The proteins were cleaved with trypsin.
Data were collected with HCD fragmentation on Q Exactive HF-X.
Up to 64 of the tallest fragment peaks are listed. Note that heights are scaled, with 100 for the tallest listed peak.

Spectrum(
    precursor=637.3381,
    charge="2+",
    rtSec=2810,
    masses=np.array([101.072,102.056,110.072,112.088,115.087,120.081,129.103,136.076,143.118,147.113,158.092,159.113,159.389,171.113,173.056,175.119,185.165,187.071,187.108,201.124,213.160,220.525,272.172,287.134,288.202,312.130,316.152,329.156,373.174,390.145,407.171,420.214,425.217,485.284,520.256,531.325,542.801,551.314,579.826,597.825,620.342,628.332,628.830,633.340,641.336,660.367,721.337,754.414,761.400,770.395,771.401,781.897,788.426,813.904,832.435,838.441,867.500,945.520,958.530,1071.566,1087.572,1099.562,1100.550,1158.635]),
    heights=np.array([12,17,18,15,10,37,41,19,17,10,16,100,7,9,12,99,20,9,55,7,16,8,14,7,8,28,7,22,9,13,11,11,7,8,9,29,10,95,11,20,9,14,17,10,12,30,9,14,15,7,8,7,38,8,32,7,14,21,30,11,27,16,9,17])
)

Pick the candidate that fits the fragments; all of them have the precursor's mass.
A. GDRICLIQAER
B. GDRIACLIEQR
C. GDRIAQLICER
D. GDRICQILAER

GDRIAQLICER, listed as C. b and y ions that find a matching peak: 7 for A, 8 for B, 14 for C and 7 for D.

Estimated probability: 99%
Explained peaks:
* 101.072 = immonium Q
* 102.056 = immonium E
* 112.088 = immonium R-NH3
* 158.092 = y1-NH3
* 173.056 = b2
* 175.119 = y1
* 287.134 = y2-NH3
* 312.130 = b3-NH3
* 329.156 = b3
* 390.145 = y3-NH3
* 407.171 = y3
* 425.217 = b4-NH3
* 520.256 = y4
* 542.801 = y9-NH3++
* 551.314 = y9++
* 628.332 = precursor-H2O++
* 628.830 = precursor-NH3++
* 633.340 = y5
* 641.336 = b6
* 754.414 = b7
* 761.400 = y6
* 832.435 = y7
* 867.500 = b8
* 945.520 = y8
* 1071.566 = a10
* 1099.562 = b10